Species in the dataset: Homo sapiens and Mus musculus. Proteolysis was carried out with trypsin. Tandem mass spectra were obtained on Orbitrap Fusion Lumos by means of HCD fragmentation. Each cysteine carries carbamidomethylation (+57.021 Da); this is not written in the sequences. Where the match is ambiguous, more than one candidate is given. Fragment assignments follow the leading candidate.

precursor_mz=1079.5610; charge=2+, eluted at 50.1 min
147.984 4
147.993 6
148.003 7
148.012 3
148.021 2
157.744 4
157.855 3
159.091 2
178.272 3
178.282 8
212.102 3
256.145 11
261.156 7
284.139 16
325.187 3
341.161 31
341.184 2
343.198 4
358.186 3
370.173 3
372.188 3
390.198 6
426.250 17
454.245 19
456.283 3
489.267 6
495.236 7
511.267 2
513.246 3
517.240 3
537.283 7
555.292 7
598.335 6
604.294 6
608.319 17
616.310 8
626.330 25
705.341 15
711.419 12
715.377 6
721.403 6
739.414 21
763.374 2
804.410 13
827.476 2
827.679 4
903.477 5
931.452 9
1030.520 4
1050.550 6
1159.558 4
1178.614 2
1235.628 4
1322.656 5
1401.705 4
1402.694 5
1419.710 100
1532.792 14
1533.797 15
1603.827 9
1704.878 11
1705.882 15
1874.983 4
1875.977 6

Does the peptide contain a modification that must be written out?
Nope.

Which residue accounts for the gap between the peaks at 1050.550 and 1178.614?
Spacing 128.064 -> glutamine (Q), residue mass 128.059.

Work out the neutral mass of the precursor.
First m/z − 1.00728, then × 2: 2157.107 Da.

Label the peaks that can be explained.
y3 +GGK (261.156) | y4 +E (390.198) | y5 +V (489.267) | y6 +D (604.294) | y7 +T (705.341) | y8 +V (804.410) | y9 +V (903.477) | y10 +F (1050.550) | y11 +Q (1178.614) | y12 +G (1235.628) | y13 +S (1322.656) | y14 +P (1419.710) | y15 +L (1532.792) | y16 +A (1603.827) | y17 +T (1704.878) | y19 +GI (1874.983) | b2 +PW (284.139) | b3 +G (341.161) | b4 +I (454.245) | b5 +T (555.292) | b6 +A (626.330) | b7 +L (739.414) | y4-H2O (372.188) | y14-H2O (1401.705) | y14-NH3 (1402.694) | b5-H2O (537.283) | b6-H2O (608.319) | b7-H2O (721.403) | a2 (256.145) | a4 (426.250) | a6 (598.335) | a7 (711.419) | internal GITA (343.198) | internal PSGQ (370.173) | internal PSGQF (517.240) | internal PSGQFV (616.310) | immonium W (159.091) | y15 13C (1533.797) | y17 13C (1705.882) | y19 13C (1875.977)

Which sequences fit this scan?
PWGITALPSGQFVVTDVEGGK
Confidence: high, 99%

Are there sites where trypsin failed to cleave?
None present.